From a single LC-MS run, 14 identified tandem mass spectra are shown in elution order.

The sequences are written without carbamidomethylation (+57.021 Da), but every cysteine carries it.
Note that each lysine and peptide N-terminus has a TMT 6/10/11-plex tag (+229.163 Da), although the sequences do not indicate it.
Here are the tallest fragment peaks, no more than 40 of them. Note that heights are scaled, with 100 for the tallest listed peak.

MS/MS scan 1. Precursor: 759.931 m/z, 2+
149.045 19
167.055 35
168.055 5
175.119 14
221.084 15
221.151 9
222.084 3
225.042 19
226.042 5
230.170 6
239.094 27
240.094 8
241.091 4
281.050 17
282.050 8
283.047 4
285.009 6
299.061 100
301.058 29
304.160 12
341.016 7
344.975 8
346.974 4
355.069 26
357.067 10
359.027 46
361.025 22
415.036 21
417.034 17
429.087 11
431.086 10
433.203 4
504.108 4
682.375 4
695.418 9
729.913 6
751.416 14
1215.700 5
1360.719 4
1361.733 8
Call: QIKEEEER
Match confidence: probable, 90%
Molecular formula: C59[13C]8H113N15[15N]2O22; Monoisotopic mass: 1517.8455 Da
Peak assignments: [(175.119, "y1"), (751.416, "parent-NH3(2+)"), (304.160, "y2"), (230.170, "whole tag"), (1215.700, "b6"), (433.203, "y3")]

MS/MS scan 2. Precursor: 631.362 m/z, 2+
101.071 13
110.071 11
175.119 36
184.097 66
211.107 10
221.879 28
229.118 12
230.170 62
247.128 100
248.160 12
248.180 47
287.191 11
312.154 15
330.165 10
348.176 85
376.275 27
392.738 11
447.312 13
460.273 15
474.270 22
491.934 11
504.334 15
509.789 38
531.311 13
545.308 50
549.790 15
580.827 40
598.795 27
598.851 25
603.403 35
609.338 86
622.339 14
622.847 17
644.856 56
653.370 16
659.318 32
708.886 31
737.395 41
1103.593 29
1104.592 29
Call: GQEDVQK
Match confidence: probable, 90%
Molecular formula: C48[13C]8H94N12[15N]2O18; Monoisotopic mass: 1260.7080 Da
Peak assignments: [(230.170, "whole tag"), (603.403, "y3"), (659.318, "b4"), (376.275, "y1"), (622.847, "parent-NH3(2+)"), (504.334, "y2"), (101.071, "immonium Q"), (287.191, "b1")]

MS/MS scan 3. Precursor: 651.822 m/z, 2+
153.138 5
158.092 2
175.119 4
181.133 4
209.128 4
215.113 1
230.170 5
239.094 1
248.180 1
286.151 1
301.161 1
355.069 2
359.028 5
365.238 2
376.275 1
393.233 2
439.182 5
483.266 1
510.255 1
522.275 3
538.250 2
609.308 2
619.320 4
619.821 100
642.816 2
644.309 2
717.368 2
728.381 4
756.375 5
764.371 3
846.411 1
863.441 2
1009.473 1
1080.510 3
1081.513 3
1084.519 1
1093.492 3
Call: YESFPM[+15.9949]AGR
Match confidence: probable, 90%
Molecular formula: C55[13C]4H88N13[15N]O17S; Monoisotopic mass: 1301.6277 Da
Peak assignments: [(619.821, "parent-CH4SO(2+)"), (230.170, "whole tag"), (756.375, "b4"), (175.119, "y1"), (728.381, "a4"), (522.275, "b2"), (609.308, "b3"), (365.238, "a1"), (158.092, "y1-NH3"), (642.816, "parent-H2O(2+)"), (393.233, "b1"), (717.368, "y7-CH4SO"), (846.411, "y8-CH4SO"), (215.113, "y2-NH3"), (483.266, "y5-CH4SO"), (286.151, "y3-NH3")]

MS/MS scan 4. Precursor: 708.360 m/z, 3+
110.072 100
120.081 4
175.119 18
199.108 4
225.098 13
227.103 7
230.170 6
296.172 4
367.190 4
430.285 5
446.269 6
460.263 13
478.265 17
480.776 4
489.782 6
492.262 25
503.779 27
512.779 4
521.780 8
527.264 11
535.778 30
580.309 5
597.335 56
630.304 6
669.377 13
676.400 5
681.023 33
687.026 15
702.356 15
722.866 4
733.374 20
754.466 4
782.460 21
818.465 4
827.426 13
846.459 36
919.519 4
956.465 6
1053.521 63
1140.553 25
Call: M[+15.9949]EINLHSPETEPPVER
Match confidence: secure, 99%
Molecular formula: C88[13C]4H148N23[15N]O31S; Monoisotopic mass: 2122.0568 Da
Peak assignments: [(110.072, "immonium H"), (1053.521, "y9"), (597.335, "y5"), (846.459, "b5"), (535.778, "b7(2+)"), (492.262, "b6(2+)"), (1140.553, "y10"), (782.460, "b5-CH4SO"), (733.374, "b4"), (175.119, "y1"), (702.356, "parent-H2O(3+)"), (687.026, "parent-CH4SO(3+)"), (827.426, "y7"), (225.098, "int(HS)"), (669.377, "b4-CH4SO"), (527.264, "y9(2+)"), (227.103, "int(PE)"), (230.170, "whole tag"), (630.304, "y11-H2O(2+)"), (956.465, "y8"), (580.309, "y5-NH3"), (818.465, "a5"), (199.108, "int(PE-CO)"), (919.519, "b6-CH4SO")]

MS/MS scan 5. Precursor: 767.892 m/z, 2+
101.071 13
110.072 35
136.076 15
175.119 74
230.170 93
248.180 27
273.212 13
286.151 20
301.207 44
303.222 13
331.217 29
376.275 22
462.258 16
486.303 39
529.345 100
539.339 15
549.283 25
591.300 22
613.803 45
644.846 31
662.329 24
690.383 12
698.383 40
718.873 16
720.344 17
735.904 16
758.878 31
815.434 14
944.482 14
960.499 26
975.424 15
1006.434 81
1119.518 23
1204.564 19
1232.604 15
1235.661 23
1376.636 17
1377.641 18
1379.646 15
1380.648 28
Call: TMEENGDLLQR
Match confidence: secure, 99%
Molecular formula: C60[13C]4H108N17[15N]O23S; Monoisotopic mass: 1533.7660 Da
Peak assignments: [(529.345, "y4"), (230.170, "whole tag"), (1006.434, "b7"), (175.119, "y1"), (758.878, "parent-H2O(2+)"), (331.217, "b1"), (1119.518, "b8"), (591.300, "b3"), (286.151, "y2-NH3"), (1204.564, "y10"), (720.344, "b4"), (462.258, "b2"), (1232.604, "b9"), (815.434, "y7"), (944.482, "y8"), (101.071, "immonium Q"), (303.222, "a1")]

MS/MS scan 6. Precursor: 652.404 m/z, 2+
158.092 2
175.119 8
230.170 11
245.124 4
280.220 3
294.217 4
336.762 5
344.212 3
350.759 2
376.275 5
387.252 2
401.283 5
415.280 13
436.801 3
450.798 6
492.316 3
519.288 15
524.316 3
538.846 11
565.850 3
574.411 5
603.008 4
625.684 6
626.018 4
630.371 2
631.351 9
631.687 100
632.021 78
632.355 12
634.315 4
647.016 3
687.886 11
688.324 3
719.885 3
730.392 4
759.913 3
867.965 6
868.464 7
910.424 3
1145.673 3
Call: NASIDVVK
Match confidence: probable, 90%
Molecular formula: C52[13C]8H104N12[15N]2O17; Monoisotopic mass: 1302.7913 Da
Peak assignments: [(230.170, "whole tag"), (376.275, "y1"), (574.411, "y3"), (730.392, "b5"), (344.212, "b1"), (387.252, "a2")]

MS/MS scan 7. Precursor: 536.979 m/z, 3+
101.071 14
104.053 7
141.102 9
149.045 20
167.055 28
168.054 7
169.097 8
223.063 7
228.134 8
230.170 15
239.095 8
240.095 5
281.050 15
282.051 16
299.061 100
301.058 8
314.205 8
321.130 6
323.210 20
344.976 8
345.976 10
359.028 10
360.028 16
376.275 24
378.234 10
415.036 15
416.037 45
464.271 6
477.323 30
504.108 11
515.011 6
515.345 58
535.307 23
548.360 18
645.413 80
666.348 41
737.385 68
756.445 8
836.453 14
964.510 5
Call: AYAMAVQPATK
Match confidence: secure, 99%
Molecular formula: C67[13C]8H123N15[15N]2O19S; Monoisotopic mass: 1607.9111 Da
Peak assignments: [(645.413, "y4"), (737.385, "b5"), (666.348, "b4"), (477.323, "y2"), (376.275, "y1"), (535.307, "b3"), (323.210, "y4(2+)"), (548.360, "y3"), (230.170, "whole tag"), (101.071, "immonium Q"), (836.453, "b6"), (378.234, "y5-H2O(2+)"), (141.102, "int(PA-CO)"), (756.445, "y5-NH3"), (169.097, "int(PA)"), (228.134, "int(VQ)"), (314.205, "y4-H2O(2+)"), (104.053, "immonium M"), (464.271, "b2"), (964.510, "b7")]

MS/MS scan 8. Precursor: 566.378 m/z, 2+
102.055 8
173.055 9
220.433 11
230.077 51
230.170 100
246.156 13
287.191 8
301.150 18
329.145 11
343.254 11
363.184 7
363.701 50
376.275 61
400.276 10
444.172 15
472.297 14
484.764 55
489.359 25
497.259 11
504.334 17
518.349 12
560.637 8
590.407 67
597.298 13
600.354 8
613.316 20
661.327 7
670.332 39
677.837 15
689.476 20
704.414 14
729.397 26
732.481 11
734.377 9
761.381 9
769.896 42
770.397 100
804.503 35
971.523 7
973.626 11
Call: GITIAAK
Match confidence: probable, 90%
Molecular formula: C46[13C]8H96N10[15N]2O13; Monoisotopic mass: 1130.7429 Da
Peak assignments: [(230.170, "whole tag"), (376.275, "y1"), (518.349, "y3"), (732.481, "y5"), (400.276, "b2"), (287.191, "b1")]

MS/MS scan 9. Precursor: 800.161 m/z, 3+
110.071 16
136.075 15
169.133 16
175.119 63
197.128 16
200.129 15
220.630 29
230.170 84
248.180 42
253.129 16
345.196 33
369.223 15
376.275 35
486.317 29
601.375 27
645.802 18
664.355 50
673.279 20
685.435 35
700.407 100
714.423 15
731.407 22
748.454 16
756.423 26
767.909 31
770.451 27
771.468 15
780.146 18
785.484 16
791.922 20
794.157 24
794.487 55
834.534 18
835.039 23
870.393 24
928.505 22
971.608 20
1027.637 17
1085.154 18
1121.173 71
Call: DIGVKPELKPVTSATR
Match confidence: probable, 90%
Molecular formula: C99[13C]12H191N24[15N]3O30; Monoisotopic mass: 2397.4564 Da
Peak assignments: [(230.170, "whole tag"), (175.119, "y1"), (794.487, "parent-NH3(3+)"), (345.196, "b1"), (486.317, "b5(2+)"), (601.375, "y9(2+)"), (794.157, "parent-H2O(3+)"), (835.039, "b9(2+) isotope"), (731.407, "y7"), (834.534, "b9(2+)"), (1027.637, "y15(2+)"), (714.423, "y11(2+)")]

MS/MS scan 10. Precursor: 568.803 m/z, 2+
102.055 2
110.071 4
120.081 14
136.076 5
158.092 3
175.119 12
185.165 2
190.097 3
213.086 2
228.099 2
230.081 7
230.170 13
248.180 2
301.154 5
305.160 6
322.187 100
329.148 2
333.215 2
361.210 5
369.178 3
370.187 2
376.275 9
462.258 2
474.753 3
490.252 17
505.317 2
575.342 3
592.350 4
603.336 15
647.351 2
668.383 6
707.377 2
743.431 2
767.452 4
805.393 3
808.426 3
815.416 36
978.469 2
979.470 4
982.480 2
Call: MELPDFR
Match confidence: probable, 95%
Molecular formula: C48[13C]4H82N11[15N]O14S; Monoisotopic mass: 1135.5899 Da
Peak assignments: [(322.187, "y2"), (815.416, "b5"), (490.252, "b2"), (603.336, "b3"), (120.081, "immonium F"), (230.170, "whole tag"), (175.119, "y1"), (305.160, "y2-NH3"), (361.210, "b1"), (158.092, "y1-NH3"), (575.342, "a3"), (102.055, "immonium E"), (333.215, "a1"), (647.351, "y5"), (213.086, "int(PD)"), (462.258, "a2")]

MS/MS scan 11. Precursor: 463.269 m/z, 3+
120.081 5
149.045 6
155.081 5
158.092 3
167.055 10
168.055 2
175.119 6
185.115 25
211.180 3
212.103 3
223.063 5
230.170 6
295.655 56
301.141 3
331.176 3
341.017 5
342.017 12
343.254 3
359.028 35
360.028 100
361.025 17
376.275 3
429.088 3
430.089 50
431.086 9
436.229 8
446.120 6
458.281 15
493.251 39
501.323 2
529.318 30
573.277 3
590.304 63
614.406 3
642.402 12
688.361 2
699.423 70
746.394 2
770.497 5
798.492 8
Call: LDAIGVPGGFGR
Match confidence: secure, 99%
Molecular formula: C60[13C]4H103N16[15N]O17; Monoisotopic mass: 1386.7822 Da
Peak assignments: [(699.423, "b5"), (590.304, "y6"), (295.655, "y6(2+)"), (493.251, "y5"), (529.318, "b3"), (458.281, "b2"), (642.402, "b4"), (436.229, "y4"), (798.492, "b6"), (175.119, "y1"), (230.170, "whole tag"), (155.081, "int(PG)"), (770.497, "a6"), (120.081, "immonium F"), (573.277, "y6-NH3"), (212.103, "int(PGG)"), (343.254, "b1"), (614.406, "a4"), (158.092, "y1-NH3"), (746.394, "y8"), (501.323, "a3")]

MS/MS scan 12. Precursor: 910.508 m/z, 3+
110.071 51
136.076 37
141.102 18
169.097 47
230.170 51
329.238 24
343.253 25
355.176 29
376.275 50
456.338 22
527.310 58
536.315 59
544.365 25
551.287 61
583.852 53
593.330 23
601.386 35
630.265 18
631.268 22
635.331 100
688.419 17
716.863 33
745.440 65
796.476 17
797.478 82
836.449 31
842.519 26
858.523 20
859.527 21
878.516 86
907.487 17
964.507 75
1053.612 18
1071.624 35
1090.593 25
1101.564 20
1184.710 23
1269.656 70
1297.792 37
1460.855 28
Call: ILTLGDQTILYPAHGAGSVCGK
Match confidence: secure, 99%
Molecular formula: C116[13C]8H203N29[15N]2O35S; Monoisotopic mass: 2728.4988 Da
Peak assignments: [(635.331, "y11(2+)"), (964.507, "y8"), (1269.656, "y11"), (551.287, "y9(2+)"), (230.170, "whole tag"), (110.071, "immonium H"), (376.275, "y1"), (169.097, "int(PA)"), (136.076, "immonium Y"), (1297.792, "b10"), (1071.624, "b8"), (716.863, "y12(2+)"), (836.449, "y6"), (1460.855, "b11"), (842.519, "b6"), (343.253, "b1"), (1184.710, "b9"), (593.330, "y3"), (456.338, "b2"), (1101.564, "y9"), (141.102, "int(PA-CO)"), (1053.612, "b8-H2O"), (907.487, "y7")]

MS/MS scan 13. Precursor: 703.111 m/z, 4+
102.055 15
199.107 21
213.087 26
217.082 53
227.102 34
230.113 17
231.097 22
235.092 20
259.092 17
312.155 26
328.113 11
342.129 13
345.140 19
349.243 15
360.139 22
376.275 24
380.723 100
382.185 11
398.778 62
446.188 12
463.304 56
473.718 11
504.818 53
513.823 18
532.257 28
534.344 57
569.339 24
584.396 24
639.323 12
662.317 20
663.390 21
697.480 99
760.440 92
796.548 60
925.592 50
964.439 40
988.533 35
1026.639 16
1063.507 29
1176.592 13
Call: DWMTSNVITVTQDTPMPEASK
Match confidence: secure, 99%
Molecular formula: C116[13C]8H199N27[15N]2O40S2; Monoisotopic mass: 2808.4080 Da
Peak assignments: [(380.723, "y5(2+)"), (760.440, "y5"), (534.344, "y3"), (463.304, "y2"), (964.439, "b6"), (988.533, "y7"), (1063.507, "b7"), (376.275, "y1"), (663.390, "y4"), (662.317, "b3"), (345.140, "int(TQD)"), (102.055, "immonium E"), (1176.592, "b8"), (446.188, "int(TQDT)")]

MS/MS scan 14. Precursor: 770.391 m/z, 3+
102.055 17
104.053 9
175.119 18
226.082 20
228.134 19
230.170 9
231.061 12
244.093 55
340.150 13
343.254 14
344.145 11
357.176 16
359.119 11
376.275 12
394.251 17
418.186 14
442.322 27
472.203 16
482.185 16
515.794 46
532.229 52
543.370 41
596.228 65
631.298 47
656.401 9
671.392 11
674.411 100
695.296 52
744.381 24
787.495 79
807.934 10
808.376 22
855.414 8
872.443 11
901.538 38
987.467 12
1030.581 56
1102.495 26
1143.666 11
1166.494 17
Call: LVTMLNELDDQLVNCM[+15.9949]R
Match confidence: secure, 99%
Molecular formula: C93[13C]4H166N25[15N]O32S3; Monoisotopic mass: 2308.1428 Da
Peak assignments: [(674.411, "b4"), (787.495, "b5"), (596.228, "y4"), (1030.581, "b7"), (244.093, "int(NE)"), (695.296, "y5"), (532.229, "y4-CH4SO"), (631.298, "y5-CH4SO"), (543.370, "b3"), (901.538, "b6"), (442.322, "b2"), (1102.495, "y9-CH4SO"), (744.381, "y6-CH4SO"), (808.376, "y6"), (226.082, "int(NE-H2O)"), (228.134, "int(LN)"), (175.119, "y1"), (102.055, "immonium E"), (1166.494, "y9"), (472.203, "int(NELD)"), (357.176, "int(LNE)"), (482.185, "y3"), (343.254, "b1"), (418.186, "y3-CH4SO"), (231.061, "int(DD)"), (987.467, "y8-CH4SO"), (1143.666, "b8"), (872.443, "y7-CH4SO"), (359.119, "int(DDQ)"), (344.145, "int(LDD)"), (230.170, "whole tag"), (104.053, "immonium M"), (656.401, "b4-H2O")]

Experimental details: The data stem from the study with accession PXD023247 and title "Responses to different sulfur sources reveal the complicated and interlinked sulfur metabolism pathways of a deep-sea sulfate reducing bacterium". Species sampled: Oceanidesulfovibrio marinus. Conditions of this sample: run type: fraction series; strain: CS1; material: cells. Protein cleavage by trypsin. Precursors were fragmented using HCD; instrument: Q Exactive Plus.